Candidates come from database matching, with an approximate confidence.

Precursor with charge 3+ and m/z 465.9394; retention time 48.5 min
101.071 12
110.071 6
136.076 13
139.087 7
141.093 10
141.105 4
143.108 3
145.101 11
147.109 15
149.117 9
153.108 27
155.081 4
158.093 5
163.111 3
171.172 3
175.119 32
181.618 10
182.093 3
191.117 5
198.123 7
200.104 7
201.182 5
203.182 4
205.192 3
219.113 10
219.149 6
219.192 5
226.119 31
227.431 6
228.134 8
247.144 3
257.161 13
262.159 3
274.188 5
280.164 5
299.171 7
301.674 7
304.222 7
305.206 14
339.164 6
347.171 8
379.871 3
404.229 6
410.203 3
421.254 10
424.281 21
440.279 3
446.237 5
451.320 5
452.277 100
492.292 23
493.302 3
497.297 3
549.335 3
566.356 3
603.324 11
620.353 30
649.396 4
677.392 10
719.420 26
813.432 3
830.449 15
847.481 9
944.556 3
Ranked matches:
1) [iTRAQ8plex]-FPQVQAFVR | firm, 99%
Molecular formula: C59[13C]7H102N17[15N]O15
Calculated monoisotopic mass: 1394.7977 Da
Precursor mass error: -1.0 ppm
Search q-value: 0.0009
Protein match: Selenoprotein F (A0A8C2PHZ0)
Residues the ladder does not order: none
Ions assigned: 101.071 Q immonium, 158.093 y1-NH3+, 175.119 y1+, 191.117 internal-AF-CO, 198.123 internal-PQ-CO, 200.104 internal-QA, 219.113 internal-AF, 219.149 internal-FV-CO, 226.119 internal-PQ, 228.134 internal-QV, 247.144 internal-FV, 257.161 y2-NH3+, 274.188 y2+, 299.171 internal-VQA, 347.171 internal-QAF, 404.229 y3-NH3+, 421.254 y3+, 424.281 a1+, 446.237 internal-VQAF, 452.277 b1+, 492.292 y4+, 549.335 b2+, 603.324 y5-NH3+, 620.353 y5+, 649.396 a3+, 677.392 b3+, 719.420 y6+, 830.449 y7-NH3+, 847.481 y7+

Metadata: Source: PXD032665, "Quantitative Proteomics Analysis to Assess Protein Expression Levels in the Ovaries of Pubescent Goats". Sample origin: Capra hircus. Experimental condition: strain: Anhui white goat; material: ovary; itraq mix: prepubertal and pubertal ovaries. Protein cleavage by trypsin. Data were collected on Q Exactive HF.